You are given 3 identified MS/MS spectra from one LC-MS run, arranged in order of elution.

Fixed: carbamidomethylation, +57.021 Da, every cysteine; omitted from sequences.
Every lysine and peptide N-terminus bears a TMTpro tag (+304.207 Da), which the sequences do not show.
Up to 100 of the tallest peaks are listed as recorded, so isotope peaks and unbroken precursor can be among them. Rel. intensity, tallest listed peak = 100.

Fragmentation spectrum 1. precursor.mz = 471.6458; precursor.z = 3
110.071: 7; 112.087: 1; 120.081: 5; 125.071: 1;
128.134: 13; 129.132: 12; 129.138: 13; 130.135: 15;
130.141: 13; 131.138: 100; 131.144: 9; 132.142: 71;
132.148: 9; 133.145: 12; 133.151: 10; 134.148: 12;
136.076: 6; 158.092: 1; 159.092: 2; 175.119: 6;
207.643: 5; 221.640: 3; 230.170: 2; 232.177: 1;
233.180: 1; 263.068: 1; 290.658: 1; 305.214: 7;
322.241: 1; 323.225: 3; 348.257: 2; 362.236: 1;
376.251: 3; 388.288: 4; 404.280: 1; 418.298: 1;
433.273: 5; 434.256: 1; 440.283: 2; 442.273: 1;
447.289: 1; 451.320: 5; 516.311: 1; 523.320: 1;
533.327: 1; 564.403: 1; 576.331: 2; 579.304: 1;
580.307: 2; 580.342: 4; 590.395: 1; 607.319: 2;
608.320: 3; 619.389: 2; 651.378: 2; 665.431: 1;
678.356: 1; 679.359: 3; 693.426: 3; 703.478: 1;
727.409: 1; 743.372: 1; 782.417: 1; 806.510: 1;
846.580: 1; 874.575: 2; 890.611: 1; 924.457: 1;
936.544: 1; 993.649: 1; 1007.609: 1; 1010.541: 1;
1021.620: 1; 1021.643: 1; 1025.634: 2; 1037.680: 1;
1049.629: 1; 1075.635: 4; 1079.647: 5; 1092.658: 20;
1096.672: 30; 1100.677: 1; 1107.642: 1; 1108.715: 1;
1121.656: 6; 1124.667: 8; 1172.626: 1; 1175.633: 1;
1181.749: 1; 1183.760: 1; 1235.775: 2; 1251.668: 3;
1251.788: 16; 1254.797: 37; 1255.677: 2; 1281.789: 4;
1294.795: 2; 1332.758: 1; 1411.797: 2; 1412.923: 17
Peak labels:
- 112.087: imm. R-17
- 120.081: imm. F
- 128.134: reporter
- 129.132: reporter
- 129.138: reporter
- 130.135: reporter
- 130.141: reporter
- 131.138: reporter
- 131.144: reporter
- 132.142: reporter
- 132.148: reporter
- 133.145: reporter
- 133.151: reporter
- 134.148: reporter
- 158.092: y1-17
- 175.119: y1
- 305.214: intact tag
- 348.257: a1
- 376.251: b1
- 523.320: b2
- 580.342: b3
- 590.395: y2-17
- 665.431: a4
- 693.426: b4
- 703.478: y3-17
- 806.510: b5
- 890.611: y5
- 1037.680: y6
- 1412.923: precursor
Peptide: AFGILKR (90%)
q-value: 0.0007
Protein: Fumarate hydratase, mitochondrial (Fh, P14408)
Observed mass: 1411.916 Da
Stretches of unproven order: none

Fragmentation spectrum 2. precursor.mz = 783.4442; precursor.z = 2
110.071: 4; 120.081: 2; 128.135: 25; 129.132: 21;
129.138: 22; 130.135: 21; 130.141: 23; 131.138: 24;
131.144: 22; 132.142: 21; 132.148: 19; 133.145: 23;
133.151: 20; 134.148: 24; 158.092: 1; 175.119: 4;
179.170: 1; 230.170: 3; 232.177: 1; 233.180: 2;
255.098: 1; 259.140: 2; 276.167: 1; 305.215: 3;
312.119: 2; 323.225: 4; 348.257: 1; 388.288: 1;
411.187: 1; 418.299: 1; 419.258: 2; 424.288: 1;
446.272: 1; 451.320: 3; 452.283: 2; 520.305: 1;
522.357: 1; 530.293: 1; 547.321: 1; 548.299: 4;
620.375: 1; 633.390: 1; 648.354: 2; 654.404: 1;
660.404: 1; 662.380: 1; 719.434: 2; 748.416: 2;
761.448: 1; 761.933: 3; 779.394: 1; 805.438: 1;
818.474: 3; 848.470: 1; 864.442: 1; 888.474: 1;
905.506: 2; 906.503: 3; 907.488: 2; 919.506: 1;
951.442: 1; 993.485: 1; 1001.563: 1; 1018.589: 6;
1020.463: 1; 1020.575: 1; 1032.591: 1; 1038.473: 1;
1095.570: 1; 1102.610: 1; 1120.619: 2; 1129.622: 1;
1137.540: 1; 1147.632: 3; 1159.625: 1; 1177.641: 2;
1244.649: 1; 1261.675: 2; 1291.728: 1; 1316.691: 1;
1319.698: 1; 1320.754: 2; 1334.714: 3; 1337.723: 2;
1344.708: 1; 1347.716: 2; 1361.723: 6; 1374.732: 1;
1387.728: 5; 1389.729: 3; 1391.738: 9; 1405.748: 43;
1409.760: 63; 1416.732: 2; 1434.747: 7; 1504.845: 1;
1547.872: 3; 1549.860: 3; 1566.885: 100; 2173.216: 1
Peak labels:
- 128.135: reporter
- 129.132: reporter
- 129.138: reporter
- 130.135: reporter
- 130.141: reporter
- 131.138: reporter
- 131.144: reporter
- 132.142: reporter
- 132.148: reporter
- 133.145: reporter
- 133.151: reporter
- 134.148: reporter
- 158.092: y1-17
- 175.119: y1
- 259.140: y2-17
- 276.167: y2
- 305.215: intact tag
- 419.258: b1
- 446.272: y4
- 520.305: a2
- 530.293: b2-18
- 547.321: y5
- 548.299: b2
- 633.390: a3
- 660.404: y6
- 748.416: b4
- 761.448: y7
- 805.438: b5
- 818.474: y8
- 888.474: b6-18
- 905.506: y9
- 1001.563: b7-18
- 1018.589: y10
- 1102.610: b8-18
- 1120.619: b8
- 1129.622: y11-18
- 1147.632: y11
- 1159.625: b9-18
- 1177.641: b9
- 1374.732: b11-17
Peptide: NELSGTLTGLTR (90%)
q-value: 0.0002
Protein: threonine--tRNA ligase (Tars3, A0A8I6AAW1)
Observed mass: 1564.874 Da
Stretches of unproven order: none

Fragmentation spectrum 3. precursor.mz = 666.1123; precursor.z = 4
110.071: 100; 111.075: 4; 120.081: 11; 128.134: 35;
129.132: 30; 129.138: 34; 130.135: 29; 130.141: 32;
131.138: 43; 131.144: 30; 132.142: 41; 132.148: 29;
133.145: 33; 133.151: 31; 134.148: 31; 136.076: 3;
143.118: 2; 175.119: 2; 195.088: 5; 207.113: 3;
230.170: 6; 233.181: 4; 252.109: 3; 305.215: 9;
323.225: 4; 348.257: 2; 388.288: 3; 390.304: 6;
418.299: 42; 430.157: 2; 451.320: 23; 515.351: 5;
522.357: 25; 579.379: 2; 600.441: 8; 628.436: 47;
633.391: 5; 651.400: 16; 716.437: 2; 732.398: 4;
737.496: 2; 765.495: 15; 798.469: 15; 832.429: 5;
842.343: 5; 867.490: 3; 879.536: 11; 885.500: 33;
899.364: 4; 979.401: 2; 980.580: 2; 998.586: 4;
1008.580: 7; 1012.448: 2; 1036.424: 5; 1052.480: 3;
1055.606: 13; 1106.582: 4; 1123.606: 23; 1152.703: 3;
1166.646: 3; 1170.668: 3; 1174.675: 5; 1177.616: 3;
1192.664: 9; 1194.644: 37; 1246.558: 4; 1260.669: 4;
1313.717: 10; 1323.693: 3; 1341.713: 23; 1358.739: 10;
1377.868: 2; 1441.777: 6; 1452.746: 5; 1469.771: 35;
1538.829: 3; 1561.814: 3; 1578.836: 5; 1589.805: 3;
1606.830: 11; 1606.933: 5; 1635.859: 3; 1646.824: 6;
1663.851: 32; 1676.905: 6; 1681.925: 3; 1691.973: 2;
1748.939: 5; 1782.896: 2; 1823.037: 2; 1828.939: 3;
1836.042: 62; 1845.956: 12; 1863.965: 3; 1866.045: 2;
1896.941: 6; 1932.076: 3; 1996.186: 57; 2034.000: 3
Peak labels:
- 110.071: imm. H
- 111.075: imm. H isotope
- 120.081: imm. F
- 128.134: reporter
- 129.132: reporter
- 129.138: reporter
- 130.135: reporter
- 130.141: reporter
- 131.138: reporter
- 131.144: reporter
- 132.142: reporter
- 132.148: reporter
- 133.145: reporter
- 133.151: reporter
- 134.148: reporter
- 195.088: int. HG
- 252.109: int. HN
- 305.215: intact tag
- 390.304: a1
- 418.299: b1
- 430.157: int. NEDA
- 451.320: y1
- 515.351: b2
- 522.357: y2
- 600.441: a3
- 628.436: b3
- 633.391: y3-18
- 651.400: y3
- 737.496: a4
- 765.495: b4
- 798.469: y4
- 832.429: b12^2+
- 867.490: y5-18
- 879.536: b5
- 885.500: y5
- 980.580: y6-18
- 998.586: y6
- 1008.580: b6
- 1055.606: y7
- 1106.582: b7-17
- 1123.606: b7
- 1166.646: a8
- 1177.616: b8-17
- 1192.664: y8
- 1194.644: b8
- 1313.717: a9
- 1323.693: b9-18
- 1341.713: b9
- 1441.777: a10
- 1452.746: b10-17
- 1469.771: b10
- 1538.829: y11
- 1578.836: a11
- 1589.805: b11-17
- 1606.830: b11
- 1635.859: y12-18
- 1646.824: b12-17
- 1663.851: b12
- 1782.896: y13
- 1845.956: b14-18
- 1863.965: b14
- 1896.941: y14
- 2034.000: y15
Peptide: IPLHNEDAFQHGISFEAK (99%)
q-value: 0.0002
Protein: Carboxyl-terminal PDZ ligand of neuronal nitric oxide synthase protein (Nos1ap, O54960)
Observed mass: 2660.420 Da
Stretches of unproven order: none

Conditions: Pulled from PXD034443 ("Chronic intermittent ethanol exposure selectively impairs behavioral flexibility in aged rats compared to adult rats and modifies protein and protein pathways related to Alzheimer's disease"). Sampled organism(s): Rattus norvegicus. Recorded for this sample: material: hippocampus; time: aged (70 weeks old at start); tmt mix: ethanol gavage and water gavage rats; fraction: 4. Protein digestion was performed with trypsin. The mass spectrometer was Q Exactive HF.